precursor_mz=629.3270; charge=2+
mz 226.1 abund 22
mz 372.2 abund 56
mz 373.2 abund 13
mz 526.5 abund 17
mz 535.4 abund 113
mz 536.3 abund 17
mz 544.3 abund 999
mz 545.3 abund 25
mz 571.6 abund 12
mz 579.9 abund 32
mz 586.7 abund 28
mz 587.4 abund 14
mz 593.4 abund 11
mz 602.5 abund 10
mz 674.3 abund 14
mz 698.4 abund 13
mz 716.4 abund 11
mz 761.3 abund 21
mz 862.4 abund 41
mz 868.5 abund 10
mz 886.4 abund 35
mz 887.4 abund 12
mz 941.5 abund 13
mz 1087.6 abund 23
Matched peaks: 372.2 [y3 +PKQ], 587.4 [y5 +SQ], 761.3 [y7 +SS], 862.4 [y8 +T], 1087.6 [y10 +PQ], 544.3 [y10^2], 579.9 [y11^2 +A], 886.4 [b9], 535.4 [y10-18^2], 373.2 [y3+i], 887.4 [b9+i]
Suggested sequence: VAPQTSSSQPKQ
Probability correct: 99%
Modified residues: none; Error: +2.7 ppm; Explained intensity: 87%; Bonds covered: 6 of 11; From protein: P146 adhesin like-protein, p97 paralog (p146, Q5ZZM3); Protein's organism: Mesomycoplasma hyopneumoniae; Observed mass: 1256.639 Da; Cleavage: one end was not made by the enzyme

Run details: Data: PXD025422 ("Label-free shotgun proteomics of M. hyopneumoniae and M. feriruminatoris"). Organisms in this study: Mesomycoplasma hyopneumoniae 232 and Mycoplasma feriruminatoris. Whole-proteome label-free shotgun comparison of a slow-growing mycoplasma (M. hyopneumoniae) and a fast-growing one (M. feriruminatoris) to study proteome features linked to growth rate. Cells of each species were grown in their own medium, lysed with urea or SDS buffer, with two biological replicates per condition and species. Experimental condition: strain: 232; material: cells; medium: Hayflick medium without glucose with 0.5% sodium pyruvate; time: 48 h growth. Protein digestion was performed with trypsin. Fragmentation was carried out by CID, with LTQ Orbitrap Velos as the instrument. Fragment masses are of low resolution, good to about 0.5 m/z.